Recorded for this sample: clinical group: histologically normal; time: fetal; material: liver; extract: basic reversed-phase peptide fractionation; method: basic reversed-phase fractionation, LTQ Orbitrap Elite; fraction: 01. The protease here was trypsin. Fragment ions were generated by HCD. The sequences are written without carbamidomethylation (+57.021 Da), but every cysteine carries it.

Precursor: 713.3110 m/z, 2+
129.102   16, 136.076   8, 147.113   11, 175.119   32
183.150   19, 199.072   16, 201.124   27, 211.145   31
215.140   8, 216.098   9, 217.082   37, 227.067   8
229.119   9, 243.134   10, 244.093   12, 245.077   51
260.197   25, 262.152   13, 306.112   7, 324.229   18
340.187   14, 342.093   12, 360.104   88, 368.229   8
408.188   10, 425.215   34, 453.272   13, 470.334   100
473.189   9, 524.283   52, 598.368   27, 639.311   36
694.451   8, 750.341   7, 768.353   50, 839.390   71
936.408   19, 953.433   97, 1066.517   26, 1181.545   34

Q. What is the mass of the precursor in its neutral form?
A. (m/z − 1.00728) × 2 = 1424.607 Da.

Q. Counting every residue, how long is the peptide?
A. 12 amino acid residues.

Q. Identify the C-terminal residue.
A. Arginine (R)

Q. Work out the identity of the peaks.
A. 175.119 (y1 +R), 262.152 (y2 +S), 425.215 (y3 +Y), 524.283 (y4 +V), 639.311 (y5 +D), 768.353 (y6 +E), 839.390 (y7 +A), 953.433 (y8 +N), 1066.517 (y9 +L), 1181.545 (y10 +D), 245.077 (b2 +N[Deamidated]E), 360.104 (b3 +D), 473.189 (b4 +L), 408.188 (y3-NH3), 750.341 (y6-H2O), 936.408 (y8-NH3), 227.067 (b2-H2O), 342.093 (b3-H2O), 217.082 (a2), 201.124 (int DL-CO), 229.119 (int DL), 136.076 (imm. Y)

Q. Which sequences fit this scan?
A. N[Deamidated]EDLNAEDVYSR
Confidence: 99%
Competing matches: nothing close

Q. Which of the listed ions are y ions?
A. y1, y2, y3, y4, y5, y6, y7, y8, y9 and y10.